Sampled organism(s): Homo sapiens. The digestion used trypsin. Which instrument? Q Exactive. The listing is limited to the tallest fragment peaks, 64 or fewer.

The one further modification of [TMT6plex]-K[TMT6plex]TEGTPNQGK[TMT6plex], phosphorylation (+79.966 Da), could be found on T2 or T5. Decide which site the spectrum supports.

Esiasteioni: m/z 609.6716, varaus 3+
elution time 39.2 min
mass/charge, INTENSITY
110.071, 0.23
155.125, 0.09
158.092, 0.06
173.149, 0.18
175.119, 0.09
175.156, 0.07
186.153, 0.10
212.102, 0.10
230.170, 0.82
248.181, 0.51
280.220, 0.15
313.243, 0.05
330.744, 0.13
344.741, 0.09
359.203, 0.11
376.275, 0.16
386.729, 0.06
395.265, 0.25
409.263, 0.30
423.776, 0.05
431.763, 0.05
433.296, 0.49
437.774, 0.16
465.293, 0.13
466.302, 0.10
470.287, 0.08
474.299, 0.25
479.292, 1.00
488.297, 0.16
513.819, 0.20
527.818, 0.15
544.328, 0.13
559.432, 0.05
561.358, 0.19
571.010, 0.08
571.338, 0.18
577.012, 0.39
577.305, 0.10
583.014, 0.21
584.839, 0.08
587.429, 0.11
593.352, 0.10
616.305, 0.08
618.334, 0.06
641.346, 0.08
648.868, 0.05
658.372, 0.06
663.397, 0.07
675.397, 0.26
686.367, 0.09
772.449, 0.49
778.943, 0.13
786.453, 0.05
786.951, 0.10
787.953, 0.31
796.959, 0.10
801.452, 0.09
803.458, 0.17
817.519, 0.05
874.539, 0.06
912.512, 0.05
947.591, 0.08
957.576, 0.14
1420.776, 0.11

T5 is the site: [TMT6plex]-K[TMT6plex]TEGT[Phospho]PNQGK[TMT6plex]. b2^2+ at 344.741, b3^2+ at 409.263 and b4^2+ at 437.774 can be matched with the modification on T5, but not with it on T2.

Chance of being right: 0.99
Peak assignments: 212.102 PN internal, 230.170 tag ion, 344.741 b2^2+, 376.275 y1, 386.729 y5^2+, 409.263 b3^2+, 433.296 y2, 437.774 b4^2+, 479.292 b5-H3PO4^2+, 527.818 b6-H3PO4^2+, 544.328 y3-NH3, 559.432 a1, 561.358 y3, 577.012 precursor-H3PO4^3+, 584.839 b7-H3PO4^2+, 587.429 b1, 648.868 b8-H3PO4^2+, 658.372 y4-NH3, 675.397 y4, 772.449 y5, 817.519 b3, 874.539 b4, 912.512 y7-H3PO4, 957.576 b5-H3PO4